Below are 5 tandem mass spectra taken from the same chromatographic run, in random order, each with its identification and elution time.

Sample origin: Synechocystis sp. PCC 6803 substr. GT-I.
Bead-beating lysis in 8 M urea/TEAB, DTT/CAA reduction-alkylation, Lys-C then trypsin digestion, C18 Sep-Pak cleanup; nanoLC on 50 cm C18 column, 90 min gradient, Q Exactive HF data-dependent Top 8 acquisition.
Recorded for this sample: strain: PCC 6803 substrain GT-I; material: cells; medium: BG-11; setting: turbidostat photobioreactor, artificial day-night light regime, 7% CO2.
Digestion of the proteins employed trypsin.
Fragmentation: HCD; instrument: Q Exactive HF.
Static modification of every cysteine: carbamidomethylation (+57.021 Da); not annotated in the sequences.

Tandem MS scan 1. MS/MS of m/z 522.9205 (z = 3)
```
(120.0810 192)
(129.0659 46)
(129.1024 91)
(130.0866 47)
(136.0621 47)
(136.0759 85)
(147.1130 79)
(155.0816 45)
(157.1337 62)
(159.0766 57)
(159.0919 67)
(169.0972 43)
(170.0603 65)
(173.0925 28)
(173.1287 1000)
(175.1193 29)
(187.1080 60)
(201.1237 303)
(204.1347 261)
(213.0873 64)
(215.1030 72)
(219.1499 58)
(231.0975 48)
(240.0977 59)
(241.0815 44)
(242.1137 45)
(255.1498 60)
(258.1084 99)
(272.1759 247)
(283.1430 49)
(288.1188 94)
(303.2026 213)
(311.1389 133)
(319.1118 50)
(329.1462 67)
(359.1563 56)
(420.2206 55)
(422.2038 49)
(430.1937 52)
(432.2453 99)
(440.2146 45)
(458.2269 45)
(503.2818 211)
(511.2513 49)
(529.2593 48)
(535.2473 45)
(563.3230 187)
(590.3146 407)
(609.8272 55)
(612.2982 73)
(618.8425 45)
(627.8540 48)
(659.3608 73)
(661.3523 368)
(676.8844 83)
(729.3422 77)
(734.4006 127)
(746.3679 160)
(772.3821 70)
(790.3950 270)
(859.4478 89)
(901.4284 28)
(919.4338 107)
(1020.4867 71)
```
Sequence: SLSSTATQ(deam)EASAEVGK (98%)
Ions assigned: 147.1130 is y1, 204.1347 is y2, 303.2026 is y3, 432.2453 is y4, 503.2818 is y5, 590.3146 is y6, 661.3523 is y7, 790.3950 is y8, 919.4338 is y9, 1020.4867 is y10, 201.1237 is b2, 129.1024 is y1-H2O, 130.0866 is y1-NH3, 187.1080 is y2-NH3, 772.3821 is y8-H2O, 901.4284 is y9-H2O, 458.2269 is b5-H2O, 529.2593 is b6-H2O, 173.1287 is a2, 155.0816 is TA-H2O internal, 159.0766 is AS internal, 173.0925 is TA internal, 213.0873 is TQ(deam)-H2O internal, 231.0975 is TQ(deam) internal, 288.1188 is EAS internal, 359.1563 is EASA internal
tR = 30.6 min

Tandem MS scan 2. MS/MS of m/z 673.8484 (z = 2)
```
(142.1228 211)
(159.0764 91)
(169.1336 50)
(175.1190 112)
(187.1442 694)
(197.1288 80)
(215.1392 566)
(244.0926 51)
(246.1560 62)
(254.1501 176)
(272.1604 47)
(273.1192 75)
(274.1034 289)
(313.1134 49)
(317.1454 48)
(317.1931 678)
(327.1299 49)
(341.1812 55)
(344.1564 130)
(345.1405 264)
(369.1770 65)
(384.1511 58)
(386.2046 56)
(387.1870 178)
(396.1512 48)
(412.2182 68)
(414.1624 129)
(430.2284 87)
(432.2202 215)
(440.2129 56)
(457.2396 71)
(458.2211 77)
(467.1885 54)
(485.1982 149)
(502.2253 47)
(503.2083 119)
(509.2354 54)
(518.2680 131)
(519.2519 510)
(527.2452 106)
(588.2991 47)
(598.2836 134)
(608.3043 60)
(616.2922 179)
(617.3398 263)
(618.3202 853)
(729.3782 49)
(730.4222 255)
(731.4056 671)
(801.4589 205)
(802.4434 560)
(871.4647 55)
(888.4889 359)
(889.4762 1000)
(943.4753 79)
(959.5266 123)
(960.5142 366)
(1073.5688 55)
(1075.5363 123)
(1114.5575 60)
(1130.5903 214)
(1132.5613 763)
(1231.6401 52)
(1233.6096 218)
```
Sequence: ITGN(deam)ASAIVSN(deam)AAR (99%)
Ions assigned: 175.1190 is y1, 246.1560 is y2, 317.1931 is y3, 432.2202 is y4, 519.2519 is y5, 618.3202 is y6, 731.4056 is y7, 802.4434 is y8, 889.4762 is y9, 960.5142 is y10, 1075.5363 is y11, 1132.5613 is y12, 1233.6096 is y13, 215.1392 is b2, 272.1604 is b3, 387.1870 is b4, 458.2211 is b5, 616.2922 is b7, 729.3782 is b8, 502.2253 is y5-NH3, 871.4647 is y9-H2O, 1114.5575 is y12-H2O, 608.3043 is y13-H2O^2+, 197.1288 is b2-H2O, 254.1501 is b3-H2O, 369.1770 is b4-H2O, 440.2129 is b5-H2O, 527.2452 is b6-H2O, 598.2836 is b7-H2O, 187.1442 is a2, 430.2284 is a5, 588.2991 is a7, 159.0764 is TG internal, 244.0926 is GN(deam)A internal, 274.1034 is TGN(deam) internal, 345.1405 is TGN(deam)A internal
tR = 31.6 min

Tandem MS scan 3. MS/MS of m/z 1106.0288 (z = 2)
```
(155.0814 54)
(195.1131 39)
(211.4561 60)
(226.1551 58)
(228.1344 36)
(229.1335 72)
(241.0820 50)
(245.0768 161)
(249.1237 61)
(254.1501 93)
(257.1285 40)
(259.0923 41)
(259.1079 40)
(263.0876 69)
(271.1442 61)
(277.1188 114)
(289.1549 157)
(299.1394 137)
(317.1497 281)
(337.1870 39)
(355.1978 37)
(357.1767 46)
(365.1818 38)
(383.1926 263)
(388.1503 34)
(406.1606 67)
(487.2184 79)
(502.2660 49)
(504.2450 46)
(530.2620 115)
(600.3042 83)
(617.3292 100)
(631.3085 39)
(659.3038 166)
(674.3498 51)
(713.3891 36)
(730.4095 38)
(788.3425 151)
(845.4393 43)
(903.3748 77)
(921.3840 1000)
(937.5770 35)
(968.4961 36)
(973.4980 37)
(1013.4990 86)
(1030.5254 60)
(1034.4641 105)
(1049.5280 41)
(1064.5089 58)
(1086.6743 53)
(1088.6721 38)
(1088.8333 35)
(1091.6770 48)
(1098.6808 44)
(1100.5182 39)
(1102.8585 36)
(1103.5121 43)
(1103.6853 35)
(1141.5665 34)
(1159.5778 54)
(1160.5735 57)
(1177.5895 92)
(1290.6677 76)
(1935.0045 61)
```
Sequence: QVEFLLDQGFIPGVEFEED (99%)
Ions assigned: 263.0876 is y2, 921.3840 is y8, 1034.4641 is y9, 228.1344 is b2, 357.1767 is b3, 504.2450 is b4, 617.3292 is b5, 730.4095 is b6, 845.4393 is b7, 973.4980 is b8, 1030.5254 is b9, 1177.5895 is b10, 1290.6677 is b11, 245.0768 is y2-H2O, 903.3748 is y8-H2O, 487.2184 is b4-NH3, 600.3042 is b5-NH3, 713.3891 is b6-NH3, 1013.4990 is b9-NH3, 1159.5778 is b10-H2O, 155.0814 is PG internal, 241.0820 is EE-H2O internal, 249.1237 is EF-CO internal, 254.1501 is PGV internal, 259.0923 is EE internal, 259.1079 is EF-H2O internal, 277.1188 is EF internal, 383.1926 is PGVE internal, 388.1503 is EFE-H2O internal, 406.1606 is EFE internal, 530.2620 is PGVEF internal, 659.3038 is PGVEFE internal, 1160.5735 is b10-H2O 13C
tR = 79.7 min

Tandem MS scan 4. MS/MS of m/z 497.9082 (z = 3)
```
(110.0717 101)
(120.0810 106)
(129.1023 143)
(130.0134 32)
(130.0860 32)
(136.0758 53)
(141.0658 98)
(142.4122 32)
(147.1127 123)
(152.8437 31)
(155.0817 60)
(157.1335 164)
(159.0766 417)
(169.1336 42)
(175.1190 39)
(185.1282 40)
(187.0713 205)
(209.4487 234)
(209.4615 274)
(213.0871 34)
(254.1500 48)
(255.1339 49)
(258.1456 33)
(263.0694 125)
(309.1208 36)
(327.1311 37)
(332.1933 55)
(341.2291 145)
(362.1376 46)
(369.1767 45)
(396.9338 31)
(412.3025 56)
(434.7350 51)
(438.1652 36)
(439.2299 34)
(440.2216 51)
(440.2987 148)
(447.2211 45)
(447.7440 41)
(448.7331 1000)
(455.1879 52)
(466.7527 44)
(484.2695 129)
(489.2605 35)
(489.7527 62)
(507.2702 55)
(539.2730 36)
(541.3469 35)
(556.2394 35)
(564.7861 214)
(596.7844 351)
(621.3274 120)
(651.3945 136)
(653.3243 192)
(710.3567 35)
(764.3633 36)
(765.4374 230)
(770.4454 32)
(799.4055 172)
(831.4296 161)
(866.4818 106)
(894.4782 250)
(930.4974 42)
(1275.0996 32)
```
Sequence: DAIDM(ox)VVERN(deam)GQK (98%)
Ions assigned: 147.1127 is y1, 332.1933 is y3, 447.2211 is y4, 831.4296 is y7, 930.4974 is y8, 539.2730 is y9^2+, 596.7844 is y10^2+, 653.3243 is y11^2+, 187.0713 is b2, 129.1023 is y1-H2O, 130.0860 is y1-NH3, 258.1456 is y2-NH3, 507.2702 is y9-CH4SO^2+, 564.7861 is y10-CH4SO^2+, 621.3274 is y11-CH4SO^2+, 159.0766 is a2, 362.1376 is DM(ox)V internal
tR = 29.9 min

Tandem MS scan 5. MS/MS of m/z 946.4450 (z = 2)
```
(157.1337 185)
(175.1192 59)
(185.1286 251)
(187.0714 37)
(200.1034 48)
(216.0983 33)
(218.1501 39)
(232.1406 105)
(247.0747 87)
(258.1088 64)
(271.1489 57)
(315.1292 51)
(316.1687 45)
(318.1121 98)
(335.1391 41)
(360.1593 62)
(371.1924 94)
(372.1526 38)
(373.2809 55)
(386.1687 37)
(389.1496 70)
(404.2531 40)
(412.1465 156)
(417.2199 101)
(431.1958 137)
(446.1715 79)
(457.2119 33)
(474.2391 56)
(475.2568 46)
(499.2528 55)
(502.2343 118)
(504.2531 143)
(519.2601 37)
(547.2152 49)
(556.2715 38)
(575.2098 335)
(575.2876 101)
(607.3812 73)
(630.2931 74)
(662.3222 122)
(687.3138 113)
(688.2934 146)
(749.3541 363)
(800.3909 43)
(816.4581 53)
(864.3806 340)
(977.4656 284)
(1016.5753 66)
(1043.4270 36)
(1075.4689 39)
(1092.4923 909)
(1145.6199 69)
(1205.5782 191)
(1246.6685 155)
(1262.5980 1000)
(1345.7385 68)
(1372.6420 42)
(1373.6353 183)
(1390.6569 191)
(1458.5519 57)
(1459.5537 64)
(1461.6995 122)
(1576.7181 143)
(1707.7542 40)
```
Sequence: ALMDAQGIDLDSSASGQGR (99%)
Ions assigned: 175.1192 is y1, 232.1406 is y2, 417.2199 is y4, 504.2531 is y5, 575.2876 is y6, 662.3222 is y7, 749.3541 is y8, 864.3806 is y9, 977.4656 is y10, 1092.4923 is y11, 1205.5782 is y12, 1262.5980 is y13, 1390.6569 is y14, 1461.6995 is y15, 1576.7181 is y16, 1707.7542 is y17, 185.1286 is b2, 316.1687 is b3, 431.1958 is b4, 502.2343 is b5, 630.2931 is b6, 687.3138 is b7, 800.3909 is b8, 1075.4689 is y11-NH3, 1372.6420 is y14-H2O, 1373.6353 is y14-NH3, 157.1337 is a2, 474.2391 is a5, 187.0714 is DA internal, 200.1034 is AQ internal, 216.0983 is ASG internal, 247.0747 is MD internal, 315.1292 is DAQ internal, 318.1121 is MDA internal, 360.1593 is LMD internal, 372.1526 is DAQG internal, 446.1715 is MDAQ internal
tR = 42.8 min